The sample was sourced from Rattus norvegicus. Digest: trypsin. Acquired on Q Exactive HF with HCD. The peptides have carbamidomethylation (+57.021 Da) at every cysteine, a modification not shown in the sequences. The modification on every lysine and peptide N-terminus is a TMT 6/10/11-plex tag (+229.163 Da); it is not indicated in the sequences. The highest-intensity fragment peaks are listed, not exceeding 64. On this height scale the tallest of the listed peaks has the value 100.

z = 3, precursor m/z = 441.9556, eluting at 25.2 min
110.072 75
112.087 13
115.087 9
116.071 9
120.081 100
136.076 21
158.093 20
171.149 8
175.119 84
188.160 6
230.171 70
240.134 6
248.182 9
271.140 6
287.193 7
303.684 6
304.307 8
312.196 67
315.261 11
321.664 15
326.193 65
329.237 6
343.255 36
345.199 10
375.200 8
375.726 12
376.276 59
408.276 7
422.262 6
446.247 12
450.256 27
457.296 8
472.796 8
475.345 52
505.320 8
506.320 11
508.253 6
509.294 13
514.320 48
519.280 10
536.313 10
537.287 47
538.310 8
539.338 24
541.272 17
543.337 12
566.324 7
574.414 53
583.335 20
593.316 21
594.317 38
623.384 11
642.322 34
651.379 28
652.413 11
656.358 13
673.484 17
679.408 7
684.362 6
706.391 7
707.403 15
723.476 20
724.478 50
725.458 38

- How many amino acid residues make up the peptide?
  A total of 8 residues.

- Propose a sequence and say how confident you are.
  LNGHVVVK [firm, 99%]

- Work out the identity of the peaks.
  110.07	H immonium
230.17	tag ion
315.26	a1
326.19	b4++
343.26	b1
375.73	b5++
376.28	y1
457.30	b2
475.35	y2
514.32	b3
574.41	y3
623.38	a4
651.38	b4
673.48	y4

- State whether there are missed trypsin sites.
  None present.

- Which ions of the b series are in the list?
  b1, b2, b3, b4 and b5.

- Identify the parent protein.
  Malectin (Mlec, Q5FVQ4), residues 143 to 150.

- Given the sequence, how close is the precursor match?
  Error in ppm: +0.7 (calculated m/z 441.9553).